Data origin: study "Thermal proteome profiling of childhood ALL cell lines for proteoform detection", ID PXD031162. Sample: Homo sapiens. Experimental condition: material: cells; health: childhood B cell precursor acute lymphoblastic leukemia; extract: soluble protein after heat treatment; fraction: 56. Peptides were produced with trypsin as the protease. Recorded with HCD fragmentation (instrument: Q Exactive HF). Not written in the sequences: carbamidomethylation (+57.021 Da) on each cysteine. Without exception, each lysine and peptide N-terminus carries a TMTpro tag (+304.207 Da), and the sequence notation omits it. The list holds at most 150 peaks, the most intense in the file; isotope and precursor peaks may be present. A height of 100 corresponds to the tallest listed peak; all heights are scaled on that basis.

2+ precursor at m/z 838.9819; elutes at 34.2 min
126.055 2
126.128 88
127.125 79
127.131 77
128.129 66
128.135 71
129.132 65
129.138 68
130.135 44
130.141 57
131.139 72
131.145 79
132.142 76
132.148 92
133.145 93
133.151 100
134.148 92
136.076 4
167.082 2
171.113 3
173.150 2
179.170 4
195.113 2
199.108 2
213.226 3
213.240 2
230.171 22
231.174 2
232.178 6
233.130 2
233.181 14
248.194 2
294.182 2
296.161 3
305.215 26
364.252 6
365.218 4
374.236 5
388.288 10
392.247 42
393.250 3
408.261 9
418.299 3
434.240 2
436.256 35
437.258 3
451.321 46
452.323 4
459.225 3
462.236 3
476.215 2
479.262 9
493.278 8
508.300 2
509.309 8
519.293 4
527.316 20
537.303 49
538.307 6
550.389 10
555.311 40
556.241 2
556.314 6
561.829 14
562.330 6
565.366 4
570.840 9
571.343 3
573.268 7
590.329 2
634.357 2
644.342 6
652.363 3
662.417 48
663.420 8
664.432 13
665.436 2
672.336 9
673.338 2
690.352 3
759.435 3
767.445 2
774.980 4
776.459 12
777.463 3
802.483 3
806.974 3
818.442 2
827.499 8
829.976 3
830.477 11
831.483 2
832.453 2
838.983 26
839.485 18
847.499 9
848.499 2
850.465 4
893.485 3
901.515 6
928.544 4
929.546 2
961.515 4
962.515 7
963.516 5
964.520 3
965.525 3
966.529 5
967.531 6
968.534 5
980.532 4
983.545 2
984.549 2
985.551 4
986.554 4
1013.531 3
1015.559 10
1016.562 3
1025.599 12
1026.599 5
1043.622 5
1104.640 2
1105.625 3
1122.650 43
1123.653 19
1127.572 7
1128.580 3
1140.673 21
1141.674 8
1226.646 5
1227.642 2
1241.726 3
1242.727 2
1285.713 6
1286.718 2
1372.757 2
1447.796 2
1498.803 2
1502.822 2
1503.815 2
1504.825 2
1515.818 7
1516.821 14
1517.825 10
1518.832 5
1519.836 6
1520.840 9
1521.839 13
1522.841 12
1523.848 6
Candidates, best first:
1) MTPPVANPNK (confidence 90%)
Chemical formula: C62[13C]14H127N15[15N]4O20S
Precursor error: -5.0 ppm
Protein's organism: Homo sapiens
Neutral mass: 1675.949 Da
Order not fixed by the main ion series: P4-V5
Marked peaks:
133.151 → reporter ion
133.145 → reporter ion
134.148 → reporter ion
132.148 → reporter ion
126.128 → reporter ion
131.145 → reporter ion
127.125 → reporter ion
127.131 → reporter ion
132.142 → reporter ion
131.139 → reporter ion
128.135 → reporter ion
129.138 → reporter ion
128.129 → reporter ion
129.132 → reporter ion
130.141 → reporter ion
537.303 → b(2)
662.417 → y(3)
451.321 → y(1)
130.135 → reporter ion
436.256 → b(1)
838.983 → precursor++
305.215 → whole tag
1140.673 → y(8)
839.485 → precursor++ isotope
776.459 → y(4)
830.477 → b(5)
1015.559 → b(7)
479.262 → internal-PPVAN
408.261 → a(1)
570.840 → y(8)++
847.499 → y(5)
1141.674 → y(8) isotope
509.309 → a(2)
663.420 → y(3) isotope
538.307 → b(2) isotope
901.515 → b(6)
1043.622 → y(7)
1226.646 → b(9)
519.293 → b(2)-H2O
452.323 → y(1) isotope
365.218 → internal-PPVA
565.366 → y(2)
1016.562 → b(7) isotope
802.483 → a(5)
437.258 → b(1) isotope
571.343 → y(8)++ isotope
1241.726 → y(9)
777.463 → y(4) isotope
829.976 → precursor-H2O++
759.435 → y(4)-NH3
296.161 → internal-TPP
294.182 → internal-PPV
1242.727 → y(9) isotope
831.483 → b(5) isotope
634.357 → b(3)
848.499 → y(5) isotope
1227.642 → b(9) isotope